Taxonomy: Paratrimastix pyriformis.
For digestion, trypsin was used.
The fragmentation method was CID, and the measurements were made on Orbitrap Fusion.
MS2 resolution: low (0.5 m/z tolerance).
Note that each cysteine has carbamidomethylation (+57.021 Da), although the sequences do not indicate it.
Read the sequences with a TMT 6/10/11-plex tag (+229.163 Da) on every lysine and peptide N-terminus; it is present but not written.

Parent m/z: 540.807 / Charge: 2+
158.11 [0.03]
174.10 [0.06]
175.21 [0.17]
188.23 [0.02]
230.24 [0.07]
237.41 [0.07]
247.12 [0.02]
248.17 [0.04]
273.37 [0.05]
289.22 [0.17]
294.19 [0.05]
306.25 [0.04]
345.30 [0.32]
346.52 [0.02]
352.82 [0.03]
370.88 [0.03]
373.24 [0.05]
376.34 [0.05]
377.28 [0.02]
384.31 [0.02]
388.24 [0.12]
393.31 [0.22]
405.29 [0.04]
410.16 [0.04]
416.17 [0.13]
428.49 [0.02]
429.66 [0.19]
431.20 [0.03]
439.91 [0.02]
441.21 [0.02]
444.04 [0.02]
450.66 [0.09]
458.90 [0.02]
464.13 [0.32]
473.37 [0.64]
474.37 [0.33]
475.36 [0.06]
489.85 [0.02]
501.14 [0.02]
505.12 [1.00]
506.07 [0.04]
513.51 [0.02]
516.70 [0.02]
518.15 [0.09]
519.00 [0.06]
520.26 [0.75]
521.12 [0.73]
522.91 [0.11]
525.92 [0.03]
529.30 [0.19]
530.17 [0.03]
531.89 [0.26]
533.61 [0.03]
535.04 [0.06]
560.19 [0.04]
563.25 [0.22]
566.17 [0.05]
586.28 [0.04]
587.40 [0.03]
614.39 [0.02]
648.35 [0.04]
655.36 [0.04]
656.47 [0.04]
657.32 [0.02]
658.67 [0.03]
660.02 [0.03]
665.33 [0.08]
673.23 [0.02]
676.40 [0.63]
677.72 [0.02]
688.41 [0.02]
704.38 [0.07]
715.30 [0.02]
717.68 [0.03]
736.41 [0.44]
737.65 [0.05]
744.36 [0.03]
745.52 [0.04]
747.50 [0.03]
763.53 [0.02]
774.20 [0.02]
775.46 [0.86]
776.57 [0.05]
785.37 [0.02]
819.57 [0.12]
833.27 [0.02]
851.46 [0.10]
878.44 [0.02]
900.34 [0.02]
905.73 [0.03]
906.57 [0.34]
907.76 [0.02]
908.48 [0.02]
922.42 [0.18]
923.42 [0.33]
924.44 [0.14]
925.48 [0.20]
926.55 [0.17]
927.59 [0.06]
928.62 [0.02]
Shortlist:
1) DAFLVMR, probability 99%
PTMs: only the fixed ones; Elemental formula: C46[13C]4H82N11[15N]O12S; Theoretical neutral mass: 1079.6000 Da; Matched intensity: 34%; Bond coverage: 6 of 6; Cleavage: one end was not made by the enzyme; Order not shown by the fragments: none
Peaks accounted for: y_1 +R 175.21, y_2 +M 306.25, y_3 +V 405.29, y_4 +L 518.15, y_5 +F 665.33, y_6 +A 736.41, b_1 +D 345.30, b_2 +A 416.17, b_3 +F 563.25, b_4 +L 676.40, b_5 +V 775.46, b_6 +M 906.57, y_1-17 158.11, y_2-17 289.22, a_2 or y_3-17 388.24, precursor-18(2+) 531.89, b_5 iso1 776.57, b_6 iso1 907.76